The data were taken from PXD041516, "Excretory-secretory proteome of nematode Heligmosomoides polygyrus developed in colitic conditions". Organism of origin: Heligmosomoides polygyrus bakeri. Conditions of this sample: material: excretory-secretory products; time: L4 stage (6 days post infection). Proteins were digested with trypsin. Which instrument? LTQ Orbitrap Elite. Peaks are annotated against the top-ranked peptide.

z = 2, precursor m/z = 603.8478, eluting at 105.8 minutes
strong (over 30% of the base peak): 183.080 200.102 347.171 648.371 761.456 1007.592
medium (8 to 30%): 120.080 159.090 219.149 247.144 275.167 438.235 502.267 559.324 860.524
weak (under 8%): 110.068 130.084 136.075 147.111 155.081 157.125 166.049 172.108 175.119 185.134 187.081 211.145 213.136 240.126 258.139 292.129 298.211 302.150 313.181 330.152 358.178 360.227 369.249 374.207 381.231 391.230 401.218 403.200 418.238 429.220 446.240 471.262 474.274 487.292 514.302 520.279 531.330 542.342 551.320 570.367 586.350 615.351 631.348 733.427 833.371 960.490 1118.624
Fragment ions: 147.111 -> y1+, 438.235 -> y3+, 551.320 -> y4+, 648.371 -> y5+, 761.456 -> y6+, 381.231 -> y6++, 860.524 -> y7+, 1007.592 -> y8+, 200.102 -> b2+, 347.171 -> b3+, 446.240 -> b4+, 559.324 -> b5+, 130.084 -> y1-NH3+, 631.348 -> y5-NH3+, 1118.624 -> y9-NH3+, 172.108 -> a2+, 531.330 -> a5+, 211.145 -> LP internal, 219.149 -> FV-CO internal, 247.144 -> FV internal, 292.129 -> YQ internal, 360.227 -> FVL internal, 374.207 -> PLY internal, 487.292 -> LPLY internal, 502.267 -> PLYQ internal, 120.080 -> F immonium, 136.075 -> Y immonium
Sequence: AQFVLPLYQK
Reliability: very high
Other contenders: none in contention
Calculated mass: 1205.6808 Da; Mass error: +0.2 ppm; Cleavages seen: 7 of 9; Source protein: Rab3 GTPase-activating protein catalytic subunit (HPBE_LOCUS22078, A0A183GHN0); Residues: 252-261; Measured neutral mass: 1205.681 Da